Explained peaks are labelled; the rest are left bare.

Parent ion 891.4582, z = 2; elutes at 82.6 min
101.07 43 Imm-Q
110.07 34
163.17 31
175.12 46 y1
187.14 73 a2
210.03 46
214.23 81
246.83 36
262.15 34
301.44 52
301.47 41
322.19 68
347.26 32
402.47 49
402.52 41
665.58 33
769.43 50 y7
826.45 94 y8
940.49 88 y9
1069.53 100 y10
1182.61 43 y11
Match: TLQEQLENGPNAQLAR
How sure: 0.90
Alternatives: none close
Formula: C74H124N24O27 | Precursor mass error: -2.8 ppm | Intensity explained: 48% | Cleavages seen: 6 of 15 | From protein: Ribosome-binding protein 1 (RRBP1, A0A0B8RVJ1) | Position in protein: 874-889 | Neutral mass: 1780.902 Da

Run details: The sample derives from Sus scrofa domesticus. The digest was prepared with trypsin. The spectra come from Q Exactive HF, and fragmentation was by HCD.